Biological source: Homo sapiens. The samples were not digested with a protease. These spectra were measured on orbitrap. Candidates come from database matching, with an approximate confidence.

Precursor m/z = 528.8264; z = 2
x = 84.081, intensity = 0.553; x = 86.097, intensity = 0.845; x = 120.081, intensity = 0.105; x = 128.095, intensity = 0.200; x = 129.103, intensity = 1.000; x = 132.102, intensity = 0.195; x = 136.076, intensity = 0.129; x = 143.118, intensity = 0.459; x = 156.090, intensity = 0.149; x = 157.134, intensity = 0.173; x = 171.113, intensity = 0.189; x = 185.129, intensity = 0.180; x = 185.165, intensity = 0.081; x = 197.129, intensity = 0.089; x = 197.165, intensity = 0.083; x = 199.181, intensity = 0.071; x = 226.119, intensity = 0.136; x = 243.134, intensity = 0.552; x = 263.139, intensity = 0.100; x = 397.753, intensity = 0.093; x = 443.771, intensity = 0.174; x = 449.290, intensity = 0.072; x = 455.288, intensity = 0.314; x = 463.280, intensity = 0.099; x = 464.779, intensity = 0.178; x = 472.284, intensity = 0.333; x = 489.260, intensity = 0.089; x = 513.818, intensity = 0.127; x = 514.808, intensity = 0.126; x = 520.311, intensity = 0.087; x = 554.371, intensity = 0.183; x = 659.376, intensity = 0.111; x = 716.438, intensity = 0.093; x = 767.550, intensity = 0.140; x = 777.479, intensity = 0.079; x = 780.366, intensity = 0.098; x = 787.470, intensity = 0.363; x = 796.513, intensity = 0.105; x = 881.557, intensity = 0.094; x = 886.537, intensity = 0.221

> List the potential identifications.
{"GLVKRLEEL": 0.99}

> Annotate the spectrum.
84.081 immonium K-NH3; 86.097 immonium L/I; 132.102 y1; 143.118 a2; 171.113 b2; 243.134 y2-H2O; 443.771 y7^2; 463.280 b8^2; 520.311 prec-NH3^2; 554.371 b5; 659.376 y5; 787.470 y6; 796.513 b7; 886.537 y7